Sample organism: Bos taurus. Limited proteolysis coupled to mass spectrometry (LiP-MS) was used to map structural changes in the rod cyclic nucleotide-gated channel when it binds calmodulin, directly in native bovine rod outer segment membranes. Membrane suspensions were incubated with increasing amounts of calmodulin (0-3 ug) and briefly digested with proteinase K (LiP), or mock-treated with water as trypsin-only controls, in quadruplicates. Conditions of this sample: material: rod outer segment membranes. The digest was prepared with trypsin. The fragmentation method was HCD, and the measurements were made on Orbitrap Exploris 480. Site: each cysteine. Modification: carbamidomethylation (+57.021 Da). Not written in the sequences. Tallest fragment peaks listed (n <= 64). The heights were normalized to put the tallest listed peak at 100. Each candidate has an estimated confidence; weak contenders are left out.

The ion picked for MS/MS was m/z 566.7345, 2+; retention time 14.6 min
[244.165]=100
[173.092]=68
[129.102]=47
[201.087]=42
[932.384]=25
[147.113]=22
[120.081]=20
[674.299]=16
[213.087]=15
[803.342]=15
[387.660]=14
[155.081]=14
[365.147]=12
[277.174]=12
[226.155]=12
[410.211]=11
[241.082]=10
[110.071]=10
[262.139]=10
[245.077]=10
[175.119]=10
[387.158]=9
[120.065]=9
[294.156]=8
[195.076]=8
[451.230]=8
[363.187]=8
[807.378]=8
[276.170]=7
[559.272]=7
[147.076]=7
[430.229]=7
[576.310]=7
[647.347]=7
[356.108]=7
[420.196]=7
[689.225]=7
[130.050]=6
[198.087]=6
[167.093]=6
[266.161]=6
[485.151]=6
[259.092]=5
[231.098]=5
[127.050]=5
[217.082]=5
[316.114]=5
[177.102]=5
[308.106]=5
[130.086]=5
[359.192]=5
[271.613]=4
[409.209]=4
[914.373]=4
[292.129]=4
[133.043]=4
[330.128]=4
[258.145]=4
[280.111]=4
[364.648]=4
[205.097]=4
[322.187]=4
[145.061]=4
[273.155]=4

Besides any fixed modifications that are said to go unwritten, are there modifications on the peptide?
None.

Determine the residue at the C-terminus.
The residue is lysine (K).

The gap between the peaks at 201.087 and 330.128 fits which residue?
gap=129.041; residue=glutamate (E); residue mass=129.043

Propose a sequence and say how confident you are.
#1 AEEEDEADPK 99%

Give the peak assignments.
129.10: y1-H2O, 130.09: y1-NH3, 147.11: y1, 173.09: a2, 201.09: b2, 213.09: internal DP, 217.08: internal ED-CO, 226.16: y2-H2O, 231.10: internal EE-CO, 241.08: internal EE-H2O, 244.17: y2, 245.08: internal ED, 259.09: internal EE, 316.11: internal DEA, 330.13: b3, 359.19: y3, 430.23: y4, 559.27: y5, 674.30: y6, 803.34: y7, 914.37: y8-H2O, 932.38: y8

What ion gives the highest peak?
What appears at m/z 244.165 is y2, namely the last 2 residues (PK), charge 1+.

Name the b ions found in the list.
b2 and b3.

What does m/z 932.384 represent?
m/z 932.384 is labelled y8, which refers to the last 8 residues (EEDEADPK), charge 1+.

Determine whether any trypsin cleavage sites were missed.
None present.